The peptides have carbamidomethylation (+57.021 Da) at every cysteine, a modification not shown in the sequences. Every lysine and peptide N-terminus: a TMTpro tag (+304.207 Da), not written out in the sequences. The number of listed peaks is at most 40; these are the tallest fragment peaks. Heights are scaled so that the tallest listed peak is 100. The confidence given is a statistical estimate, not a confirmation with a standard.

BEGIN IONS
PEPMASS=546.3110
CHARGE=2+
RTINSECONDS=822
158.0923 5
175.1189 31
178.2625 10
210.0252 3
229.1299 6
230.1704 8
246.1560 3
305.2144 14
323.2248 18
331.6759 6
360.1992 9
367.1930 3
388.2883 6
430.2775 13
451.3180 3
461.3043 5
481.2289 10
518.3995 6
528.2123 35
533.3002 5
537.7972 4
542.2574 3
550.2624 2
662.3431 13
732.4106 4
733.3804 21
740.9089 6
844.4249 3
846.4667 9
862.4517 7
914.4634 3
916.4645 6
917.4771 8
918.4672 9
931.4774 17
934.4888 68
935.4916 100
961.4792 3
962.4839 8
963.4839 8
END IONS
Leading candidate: NNEALAR (99%)
Mods: only the fixed ones
Molecular formula: C39[13C]7H79N13[15N]2O15
Calculated mass: 1090.6056 Da
Intensity explained: 25%
Cleavages seen: 5 of 6
Taxon: Mus musculus
Observed mass: 1090.607 Da
Residues the ladder does not order: N1-N2
Matched peaks:
y1-NH3	158.0923
y1	175.1189
y2-NH3	229.1299
y2	246.1560
whole tag	305.2144
y4	430.2775
b2	533.3002
parent-NH3^2+	537.7972
b3	662.3431
b4	733.3804
b5	846.4667

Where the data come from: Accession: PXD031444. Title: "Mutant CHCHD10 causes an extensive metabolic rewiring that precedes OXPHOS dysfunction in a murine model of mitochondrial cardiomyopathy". Sample origin: Mus musculus. Experimental condition: material: heart. Proteolysis: trypsin. Tandem mass spectra were obtained on Orbitrap Fusion Lumos by means of HCD fragmentation.